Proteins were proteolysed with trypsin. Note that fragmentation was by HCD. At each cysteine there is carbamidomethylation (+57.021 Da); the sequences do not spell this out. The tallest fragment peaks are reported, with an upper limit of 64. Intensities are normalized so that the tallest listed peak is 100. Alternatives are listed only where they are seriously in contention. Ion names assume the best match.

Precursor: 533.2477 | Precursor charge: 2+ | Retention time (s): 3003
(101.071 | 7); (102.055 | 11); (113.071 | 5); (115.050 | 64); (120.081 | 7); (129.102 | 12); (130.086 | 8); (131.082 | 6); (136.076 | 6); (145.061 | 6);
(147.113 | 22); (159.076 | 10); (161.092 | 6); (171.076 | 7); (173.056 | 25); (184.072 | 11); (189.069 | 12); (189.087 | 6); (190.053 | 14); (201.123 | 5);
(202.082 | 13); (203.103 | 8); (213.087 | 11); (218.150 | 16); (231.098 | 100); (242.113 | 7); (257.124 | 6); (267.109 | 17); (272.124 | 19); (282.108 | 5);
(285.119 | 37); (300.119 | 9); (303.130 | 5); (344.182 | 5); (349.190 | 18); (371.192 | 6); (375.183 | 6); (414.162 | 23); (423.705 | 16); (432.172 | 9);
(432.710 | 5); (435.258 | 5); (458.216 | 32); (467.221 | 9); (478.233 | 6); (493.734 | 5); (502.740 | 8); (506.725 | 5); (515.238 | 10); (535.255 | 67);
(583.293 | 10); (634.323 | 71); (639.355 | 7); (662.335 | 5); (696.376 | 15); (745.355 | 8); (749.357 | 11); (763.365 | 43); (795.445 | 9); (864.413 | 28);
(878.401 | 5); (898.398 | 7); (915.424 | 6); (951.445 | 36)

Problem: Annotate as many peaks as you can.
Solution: 147.113 y(1), 218.150 y(2), 349.190 y(3), 478.233 y(4), 535.255 y(5), 634.323 y(6), 763.365 y(7), 864.413 y(8), 432.710 y(8)++, 951.445 y(9), 115.050 b(1), 202.082 b(2), 303.130 b(3), 432.172 b(4), 129.102 y(1)-H2O, 130.086 y(1)-NH3, 201.123 y(2)-NH3, 745.355 y(7)-H2O, 423.705 y(8)-H2O++, 467.221 y(9)-H2O++, 184.072 b(2)-H2O, 285.119 b(3)-H2O, 414.162 b(4)-H2O, 161.092 int ST-CO, 171.076 int ST-H2O, 189.087 int ST, 203.103 int TE-CO, 213.087 int TE-H2O, 231.098 int TE, 102.055 E immonium

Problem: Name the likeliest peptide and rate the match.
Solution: (carb)-ASTEVGEMAK (confidence 0.99)

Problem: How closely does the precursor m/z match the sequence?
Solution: From the calculated m/z, 533.2477, an error of 0.0 ppm follows.

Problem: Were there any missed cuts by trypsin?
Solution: None.

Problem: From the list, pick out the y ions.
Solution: y1, y2, y3, y4, y5, y6, y7, y8 and y9.

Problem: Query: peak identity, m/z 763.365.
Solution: m/z 763.365, ion y(7), the last 7 residues (EVGEMAK), charge 1+.